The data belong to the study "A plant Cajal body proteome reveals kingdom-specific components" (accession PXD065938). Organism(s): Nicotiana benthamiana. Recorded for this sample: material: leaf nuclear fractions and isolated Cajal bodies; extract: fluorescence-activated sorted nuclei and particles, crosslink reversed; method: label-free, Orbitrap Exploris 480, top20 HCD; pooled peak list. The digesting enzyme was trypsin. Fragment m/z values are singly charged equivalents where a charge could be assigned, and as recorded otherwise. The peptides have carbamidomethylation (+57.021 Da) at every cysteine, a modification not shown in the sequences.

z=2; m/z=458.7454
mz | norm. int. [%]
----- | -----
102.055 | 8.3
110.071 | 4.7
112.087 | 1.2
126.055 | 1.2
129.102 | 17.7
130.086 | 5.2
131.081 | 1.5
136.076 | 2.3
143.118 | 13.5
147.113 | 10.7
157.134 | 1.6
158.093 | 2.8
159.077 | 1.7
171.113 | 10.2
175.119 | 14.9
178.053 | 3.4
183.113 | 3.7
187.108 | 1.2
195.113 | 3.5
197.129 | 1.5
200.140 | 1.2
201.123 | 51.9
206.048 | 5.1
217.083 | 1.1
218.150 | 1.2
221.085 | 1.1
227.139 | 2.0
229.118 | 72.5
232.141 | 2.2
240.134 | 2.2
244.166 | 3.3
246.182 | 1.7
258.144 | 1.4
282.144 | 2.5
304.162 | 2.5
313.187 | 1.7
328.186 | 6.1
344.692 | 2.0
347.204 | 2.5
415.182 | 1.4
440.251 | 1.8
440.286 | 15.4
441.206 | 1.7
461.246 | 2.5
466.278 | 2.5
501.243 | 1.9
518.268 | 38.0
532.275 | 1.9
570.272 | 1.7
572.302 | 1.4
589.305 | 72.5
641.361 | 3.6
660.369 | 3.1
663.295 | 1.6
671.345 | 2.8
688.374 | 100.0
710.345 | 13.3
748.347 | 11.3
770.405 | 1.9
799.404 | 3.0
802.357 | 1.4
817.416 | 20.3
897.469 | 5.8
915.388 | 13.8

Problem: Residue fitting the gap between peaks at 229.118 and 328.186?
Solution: Difference 99.068, in line with valine (V) (residue mass 99.068).

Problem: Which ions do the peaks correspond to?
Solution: {"175.119": "y1", "347.204": "y3", "461.246": "y4", "518.268": "y5", "589.305": "y6", "688.374": "y7", "344.692": "y7²⁺", "817.416": "y8", "229.118": "b2", "328.186": "b3", "158.093": "y1-NH3", "501.243": "y5-NH3", "671.345": "y7-NH3", "799.404": "y8-H2O", "201.123": "a2", "143.118": "internal-VA-CO", "171.113": "internal-VA", "102.055": "imm E", "112.087": "imm R-NH3"}

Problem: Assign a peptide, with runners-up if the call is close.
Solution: VEVAGNATR (confident)